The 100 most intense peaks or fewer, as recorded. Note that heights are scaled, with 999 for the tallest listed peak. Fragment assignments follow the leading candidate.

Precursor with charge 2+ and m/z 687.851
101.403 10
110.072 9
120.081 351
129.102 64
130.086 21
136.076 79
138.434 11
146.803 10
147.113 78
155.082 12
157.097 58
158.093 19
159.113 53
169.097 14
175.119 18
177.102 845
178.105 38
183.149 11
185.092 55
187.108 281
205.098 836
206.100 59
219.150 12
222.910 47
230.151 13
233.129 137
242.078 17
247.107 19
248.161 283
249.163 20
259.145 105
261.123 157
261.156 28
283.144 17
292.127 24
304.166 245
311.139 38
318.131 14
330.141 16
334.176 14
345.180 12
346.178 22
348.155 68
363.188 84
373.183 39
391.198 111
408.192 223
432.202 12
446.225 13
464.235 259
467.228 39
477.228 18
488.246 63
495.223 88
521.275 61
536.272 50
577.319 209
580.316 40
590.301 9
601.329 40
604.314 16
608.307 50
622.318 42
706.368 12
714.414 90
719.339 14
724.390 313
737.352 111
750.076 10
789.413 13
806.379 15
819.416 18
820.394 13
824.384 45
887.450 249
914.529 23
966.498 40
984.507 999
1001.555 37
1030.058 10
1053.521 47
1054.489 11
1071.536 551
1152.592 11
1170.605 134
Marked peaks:
984.507	y8
177.102	a2
205.098	b2
1071.536	y9
120.081	Imm-F
724.390	y6
248.161	y2
187.108	int. VS
464.235	y4
887.450	y7
304.166	b3
408.192	int. PYF
577.319	y5
261.123	int. PY
233.129	int. PY-CO
1170.605	y10
391.198	b4
737.352	int. PYFITD
495.223	int. SPYF
363.188	y3
136.076	Imm-Y
147.113	y1
348.155	int. SPY
129.102	y1-H2O
488.246	b5
521.275	int. PYFI
206.100	b2 iso1
157.097	int. SP-CO
185.092	int. SP
159.113	int. VS-CO
536.272	y9 2+
1053.521	y9-H2O
966.498	y8-H2O
373.183	b4-H2O
311.139	int. YF
178.105	a2 iso1
130.086	y1-NH3
249.163	y2 iso1
283.144	int. YF-CO
169.097	int. VS-H2O
334.176	int. FVS
318.131	int. TDT
230.151	y2-H2O
446.225	y4-H2O
345.180	y3-H2O
1152.592	y10-H2O
Putative peptide: GFVSPYFITDTK (confidence 99%)
Modifications: none
Molecular formula: C66H95N13O19
Calculated mass: 1373.6867 Da
Intensity explained: 89%
Bonds covered: 10 of 11
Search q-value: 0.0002
Neutral mass: 1373.687 Da
Residues the ladder does not order: G1-F2

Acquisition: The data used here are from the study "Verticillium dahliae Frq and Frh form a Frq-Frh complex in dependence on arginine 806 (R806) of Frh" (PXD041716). The sample derives from Verticillium dahliae JR2. The sample: strain: JR2; material: mycelium; medium: simulated xylem medium; time: 2 days; extract: GFP pull-down eluate. The peptides come from proteins digested with trypsin. The instrument in this experiment was Q Exactive HF. The software merged each recognised isotope cluster into one peak at charge 1.